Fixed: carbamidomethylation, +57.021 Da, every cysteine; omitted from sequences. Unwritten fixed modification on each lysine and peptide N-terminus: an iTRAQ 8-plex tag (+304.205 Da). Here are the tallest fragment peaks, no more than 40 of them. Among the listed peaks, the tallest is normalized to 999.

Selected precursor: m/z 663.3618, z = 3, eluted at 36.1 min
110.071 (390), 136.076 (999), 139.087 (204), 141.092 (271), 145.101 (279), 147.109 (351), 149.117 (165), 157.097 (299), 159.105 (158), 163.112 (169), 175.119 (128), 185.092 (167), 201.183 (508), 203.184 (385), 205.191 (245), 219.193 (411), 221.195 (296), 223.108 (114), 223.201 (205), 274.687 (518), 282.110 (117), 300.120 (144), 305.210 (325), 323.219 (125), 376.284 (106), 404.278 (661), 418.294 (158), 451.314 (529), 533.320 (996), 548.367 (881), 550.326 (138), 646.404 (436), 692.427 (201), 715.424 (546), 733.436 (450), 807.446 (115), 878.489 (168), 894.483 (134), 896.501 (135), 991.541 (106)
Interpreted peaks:
- y1 +K, 451.314
- y2 +P, 548.367
- y2++, 274.687
- y4 +GS, 692.427
- y5 +D, 807.446
- y6 +S, 894.483
- y7 +P, 991.541
- b1 +V, 404.278
- b2 +E, 533.320
- b3 +I, 646.404
- b4 +S, 733.436
- b5 +Y, 896.501
- b4-H2O, 715.424
- b5-H2O, 878.489
- a1, 376.284
- PS-CO internal, 157.097
- PS internal, 185.092
- immonium Y, 136.076
- tag ion, 305.210
Ranked matches: {"VEISYTPSDGSPK": "99%"}
Modifications: only the fixed ones; Formula: C74[13C]14H142N20[15N]2O29; Intensity explained: 61%; Bond coverage: 11 of 12; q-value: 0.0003; Precursor neutral mass: 1987.064 Da; Order taken from the database: G10-S11

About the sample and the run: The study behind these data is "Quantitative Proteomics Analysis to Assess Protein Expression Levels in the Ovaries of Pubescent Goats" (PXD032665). The sample originates from Capra hircus. The sample: strain: Anhui white goat; material: ovary; itraq mix: prepubertal and pubertal ovaries. Protease for the digest: trypsin. Instrument: Q Exactive HF.